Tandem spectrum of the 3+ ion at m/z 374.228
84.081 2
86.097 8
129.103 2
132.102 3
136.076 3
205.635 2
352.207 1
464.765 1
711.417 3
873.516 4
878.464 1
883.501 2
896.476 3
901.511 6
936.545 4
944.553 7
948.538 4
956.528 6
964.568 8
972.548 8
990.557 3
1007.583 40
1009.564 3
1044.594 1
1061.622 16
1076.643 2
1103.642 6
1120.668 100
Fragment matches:
y1: 132.102
y7: 711.417
y9: 964.568
b3++: 205.635
b6-NH3++: 352.207
b8-NH3: 901.511
b9-NH3: 972.548
precursor: 1120.668
imm L/I: 86.097
First choice: RPRPGRPTAL - fairly confident, 85%; alternatively something unlisted - doubtful, 15%
Mods: none; Molecular formula: C48H85N19O12; Share of listed intensity explained: 55%; Bond coverage: 3 of 9; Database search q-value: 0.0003; From protein: SH2 domain-containing protein 3A (SH2D3A, Q9BRG2); Protein positions: 68-77; Taxon: Homo sapiens

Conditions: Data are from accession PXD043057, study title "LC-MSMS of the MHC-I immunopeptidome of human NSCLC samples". Species of origin: Homo sapiens. Sample details: material: lung tumor tissue; clinical group: non-small cell lung carcinoma; extract: MHC class I immunoprecipitation (W6/32), eluted peptides. Was there a digestion step? No, the peptides were measured without protease treatment. Which instrument? orbitrap.